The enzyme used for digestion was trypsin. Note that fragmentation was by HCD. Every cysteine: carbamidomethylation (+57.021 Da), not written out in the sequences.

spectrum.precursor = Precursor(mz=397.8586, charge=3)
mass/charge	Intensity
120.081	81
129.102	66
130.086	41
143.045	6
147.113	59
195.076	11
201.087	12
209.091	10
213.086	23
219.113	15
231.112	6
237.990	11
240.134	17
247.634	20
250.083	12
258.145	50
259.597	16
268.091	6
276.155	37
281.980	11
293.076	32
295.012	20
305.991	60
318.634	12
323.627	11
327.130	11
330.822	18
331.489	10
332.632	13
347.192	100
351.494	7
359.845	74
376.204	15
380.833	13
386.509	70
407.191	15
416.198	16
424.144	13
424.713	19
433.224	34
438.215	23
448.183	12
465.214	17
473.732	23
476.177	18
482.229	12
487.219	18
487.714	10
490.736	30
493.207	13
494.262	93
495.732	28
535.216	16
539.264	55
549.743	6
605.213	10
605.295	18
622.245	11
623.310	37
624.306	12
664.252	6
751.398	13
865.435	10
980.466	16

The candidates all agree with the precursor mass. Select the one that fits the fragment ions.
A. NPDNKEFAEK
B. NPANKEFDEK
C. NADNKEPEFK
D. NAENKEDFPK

A, peptide NPDNKEFAEK.

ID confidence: firm, 99%
Ion assignments: 120.081 -> immonium F | 129.102 -> y(1)-H2O | 130.086 -> y(1)-NH3 | 147.113 -> y(1) | 195.076 -> b(2)-NH3 | 201.087 -> AE internal | 213.086 -> PD internal | 219.113 -> FA internal | 247.634 -> y(4)++ | 258.145 -> y(2)-H2O | 276.155 -> y(2) | 327.130 -> b(3) | 347.192 -> y(3) | 359.845 -> y(9)+++ | 376.204 -> y(6)++ | 424.144 -> b(4)-NH3 | 424.713 -> y(7)-NH3++ | 433.224 -> y(7)++ | 482.229 -> y(8)-NH3++ | 487.219 -> DNKE internal | 490.736 -> y(8)++ | 494.262 -> y(4) | 539.264 -> y(9)++ | 605.295 -> y(5)-H2O | 623.310 -> y(5) | 751.398 -> y(6) | 865.435 -> y(7) | 980.466 -> y(8)